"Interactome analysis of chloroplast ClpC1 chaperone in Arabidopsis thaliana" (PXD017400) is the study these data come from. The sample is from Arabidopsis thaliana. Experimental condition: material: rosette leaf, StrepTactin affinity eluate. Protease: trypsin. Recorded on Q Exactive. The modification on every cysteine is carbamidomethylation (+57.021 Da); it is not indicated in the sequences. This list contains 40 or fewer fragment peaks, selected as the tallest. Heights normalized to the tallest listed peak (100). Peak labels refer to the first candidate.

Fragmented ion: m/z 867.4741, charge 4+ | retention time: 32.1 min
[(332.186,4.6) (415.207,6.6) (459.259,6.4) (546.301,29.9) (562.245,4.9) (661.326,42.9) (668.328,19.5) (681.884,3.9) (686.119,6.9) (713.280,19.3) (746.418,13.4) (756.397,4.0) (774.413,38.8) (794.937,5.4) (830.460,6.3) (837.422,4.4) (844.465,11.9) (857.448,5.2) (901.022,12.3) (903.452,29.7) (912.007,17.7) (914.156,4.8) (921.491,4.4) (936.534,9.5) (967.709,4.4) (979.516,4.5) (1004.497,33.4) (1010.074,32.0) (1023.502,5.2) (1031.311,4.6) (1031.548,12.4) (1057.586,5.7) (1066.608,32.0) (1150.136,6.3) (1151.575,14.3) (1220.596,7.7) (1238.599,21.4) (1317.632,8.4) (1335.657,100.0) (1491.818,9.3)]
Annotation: 459.259 = y4+, 546.301 = y5+, 661.326 = y6+, 774.413 = y7+, 903.452 = y8+, 1004.497 = y9+, 1151.575 = y10+, 1238.599 = y11+, 1335.657 = y12+, 668.328 = y12++, 912.007 = b17++, 1010.074 = b19++, 1066.608 = b20++, 756.397 = y7-H2O+, 1220.596 = y11-H2O+, 1317.632 = y12-H2O+, 921.491 = b8-H2O+, 1057.586 = b20-H2O++, 1150.136 = b22-NH3++
Putative peptide: LFAPYSIFKGKAALSVEPVLPSFTEIDSGNLR [90%]
Molecular formula: C162H252N38O46
Precursor error: +3.6 ppm
Intensity explained: 74%
Measured neutral mass: 3465.867 Da
Order taken from the database: L1-E17, P18-V19, G29-R32